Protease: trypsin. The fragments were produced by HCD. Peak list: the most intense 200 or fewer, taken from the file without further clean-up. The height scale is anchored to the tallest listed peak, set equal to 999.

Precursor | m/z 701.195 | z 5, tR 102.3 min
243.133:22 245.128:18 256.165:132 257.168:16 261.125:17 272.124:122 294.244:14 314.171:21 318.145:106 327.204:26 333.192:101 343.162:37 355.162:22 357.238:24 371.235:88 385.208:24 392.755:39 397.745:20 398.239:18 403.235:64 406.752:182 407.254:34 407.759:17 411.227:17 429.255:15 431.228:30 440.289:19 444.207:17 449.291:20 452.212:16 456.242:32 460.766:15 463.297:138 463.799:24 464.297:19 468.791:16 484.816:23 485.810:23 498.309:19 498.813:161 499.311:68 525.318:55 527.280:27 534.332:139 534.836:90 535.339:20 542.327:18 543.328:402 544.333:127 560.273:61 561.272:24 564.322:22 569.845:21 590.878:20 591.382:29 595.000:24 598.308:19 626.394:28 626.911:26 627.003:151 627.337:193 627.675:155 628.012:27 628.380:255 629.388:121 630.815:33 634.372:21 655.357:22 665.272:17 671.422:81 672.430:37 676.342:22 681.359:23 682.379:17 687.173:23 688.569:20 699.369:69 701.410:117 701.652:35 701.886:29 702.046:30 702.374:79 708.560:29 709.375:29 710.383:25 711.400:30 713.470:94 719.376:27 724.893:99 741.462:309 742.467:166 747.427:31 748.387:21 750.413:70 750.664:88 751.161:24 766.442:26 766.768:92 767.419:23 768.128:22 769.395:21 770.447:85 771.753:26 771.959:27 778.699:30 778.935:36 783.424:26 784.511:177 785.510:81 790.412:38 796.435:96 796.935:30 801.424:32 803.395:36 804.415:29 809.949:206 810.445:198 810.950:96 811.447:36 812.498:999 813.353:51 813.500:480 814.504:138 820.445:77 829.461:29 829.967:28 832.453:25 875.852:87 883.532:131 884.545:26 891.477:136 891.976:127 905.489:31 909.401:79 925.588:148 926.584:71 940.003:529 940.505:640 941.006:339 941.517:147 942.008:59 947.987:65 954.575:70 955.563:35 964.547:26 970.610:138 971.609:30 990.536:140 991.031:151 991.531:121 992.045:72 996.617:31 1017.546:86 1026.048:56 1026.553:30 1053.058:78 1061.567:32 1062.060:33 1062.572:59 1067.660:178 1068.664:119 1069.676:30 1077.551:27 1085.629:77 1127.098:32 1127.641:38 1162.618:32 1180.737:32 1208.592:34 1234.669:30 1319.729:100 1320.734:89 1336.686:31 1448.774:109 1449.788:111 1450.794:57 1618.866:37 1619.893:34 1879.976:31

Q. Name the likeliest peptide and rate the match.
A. VRTISALAIAALAEAATPYGIESFDSVLKPLWK (prob. 99%)

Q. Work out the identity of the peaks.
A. [(812.498, "b8"), (940.505, "y16^2+i"), (940.003, "y16^2"), (813.500, "b8+i"), (543.328, "y4"), (941.006, "y16^2+2i"), (741.462, "b7"), (628.380, "b6"), (809.949, "y14^2"), (810.445, "y14^2+i"), (627.337, "y16^3+i"), (406.752, "b8^2"), (1067.660, "b11"), (784.511, "y6"), (742.467, "b7+i"), (498.813, "b10^2"), (627.675, "y16^3+2i"), (627.003, "y16^3"), (991.031, "y17^2+i"), (925.588, "b9"), (990.536, "y17^2"), (534.332, "b11^2"), (970.610, "y8"), (814.504, "b8+2i"), (463.297, "b9^2"), (891.477, "y15^2"), (256.165, "int(ALA)"), (891.976, "y15^2+i"), (544.333, "y4+i"), (272.124, "int(AEA)"), (991.531, "y17^2+2i"), (629.388, "b6+i"), (1068.664, "b11+i"), (1449.788, "y12+i"), (1448.774, "y12"), (318.145, "int(PYG)"), (333.192, "y2"), (1319.729, "y11"), (724.893, "y12^2"), (810.950, "y14^2+2i"), (713.470, "a7"), (534.836, "b11^2+i"), (1320.734, "y11+i"), (371.235, "b7^2"), (1017.546, "y18-NH3^2"), (785.510, "y6+i"), (671.422, "y5"), (1053.058, "y19-NH3^2"), (1085.629, "y9"), (926.584, "b9+i"), (499.311, "b10^2+i"), (560.273, "int(PYGIE)"), (1450.794, "y12+2i"), (1026.048, "y18^2"), (525.318, "y4-H2O"), (392.755, "y6^2"), (343.162, "int(AEAA)"), (1618.866, "y14"), (672.430, "y5+i"), (811.447, "y14^2+3i"), (407.254, "b8^2+i"), (1062.060, "y19^2+i"), (801.424, "y14-NH3^2"), (1127.098, "b23-NH3^2"), (1180.737, "b12"), (1061.567, "y19^2"), (996.617, "b10"), (1069.676, "b11+2i"), (1026.553, "y18^2+i"), (971.609, "y8+i"), (431.228, "int(PYGI)"), (591.382, "b12^2+i"), (626.394, "b13^2"), (628.012, "y16^3+3i"), (327.204, "int(AIAA)"), (561.272, "int(PYGIE)+i"), (385.208, "int(ALAE)"), (463.799, "b9^2+i"), (485.810, "y8^2"), (243.133, "int(IE)"), (314.171, "int(LAE)"), (397.745, "b8-H2O^2"), (590.878, "b12^2"), (535.339, "b11^2+2i"), (464.297, "b9^2+2i"), (398.239, "b8-NH3^2"), (261.125, "int(PY)"), (407.759, "b8^2+2i"), (257.168, "int(ALA)+i"), (429.255, "y3-NH3")]